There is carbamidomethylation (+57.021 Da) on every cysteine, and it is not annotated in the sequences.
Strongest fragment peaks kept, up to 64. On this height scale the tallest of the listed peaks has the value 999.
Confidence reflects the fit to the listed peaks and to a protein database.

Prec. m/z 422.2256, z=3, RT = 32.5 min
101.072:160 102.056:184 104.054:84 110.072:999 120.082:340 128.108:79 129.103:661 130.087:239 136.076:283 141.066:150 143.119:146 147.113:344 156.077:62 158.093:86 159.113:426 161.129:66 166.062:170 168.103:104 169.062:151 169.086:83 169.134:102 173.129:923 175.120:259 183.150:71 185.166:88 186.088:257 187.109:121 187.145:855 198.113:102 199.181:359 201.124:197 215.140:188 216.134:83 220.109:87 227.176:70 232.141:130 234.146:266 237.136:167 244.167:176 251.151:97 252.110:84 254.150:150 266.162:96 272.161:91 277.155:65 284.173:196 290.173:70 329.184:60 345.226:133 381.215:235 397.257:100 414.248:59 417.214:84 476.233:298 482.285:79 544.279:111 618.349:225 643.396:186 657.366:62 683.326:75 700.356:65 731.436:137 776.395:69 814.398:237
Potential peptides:
1) TLVHNW[+31.9898]HLGR [90%]
Modified residues: dioxidation on W6
Elemental formula: C56H85N19O15
Precursor error: +6.1 ppm
Bonds covered: 8 of 9
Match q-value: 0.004
From protein: Nitrite oxidoreductase subunit B (narH, Q1PZD5)
Protein positions: 2-11
Neutral mass: 1263.655 Da
Marked peaks:
101.072 160 ?
102.056 184 ?
104.054 84 ?
110.072 999 imm(H)
120.082 340 ?
128.108 79 ?
129.103 661 ?
130.087 239 ?
136.076 283 ?
141.066 150 ?
143.119 146 ?
147.113 344 ?
156.077 62 ?
158.093 86 y(1)-NH3
159.113 426 ?
161.129 66 ?
166.062 170 ?
168.103 104 ?
169.062 151 ?
169.086 83 ?
169.134 102 ?
173.129 923 ?
175.120 259 y(1)
183.150 71 ?
185.166 88 ?
186.088 257 ?
187.109 121 ?
187.145 855 a(2)
198.113 102 ?
199.181 359 ?
201.124 197 ?
215.140 188 b(2)
216.134 83 ?
220.109 87 ?
227.176 70 ?
232.141 130 y(2)
234.146 266 ?
237.136 167 ?
244.167 176 ?
251.151 97 ?
252.110 84 ?
254.150 150 ?
266.162 96 ?
272.161 91 ?
277.155 65 ?
284.173 196 ?
290.173 70 ?
329.184 60 ?
345.226 133 y(3)
381.215 235 ?
397.257 100 ?
414.248 59 ?
417.214 84 ?
476.233 298 y(7)++
482.285 79 y(4)
544.279 111 ?
618.349 225 ?
643.396 186 ?
657.366 62 ?
683.326 75 y(5)-NH3
700.356 65 y(5)
731.436 137 ?
776.395 69 ?
814.398 237 y(6)

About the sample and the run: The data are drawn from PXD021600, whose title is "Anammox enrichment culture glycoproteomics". Organisms in this study: Candidatus Kuenenia stuttgartensis and Candidatus Brocadia sapporoensis. The sample was digested using trypsin. Peptides were fragmented with HCD and the spectra were recorded on Q Exactive.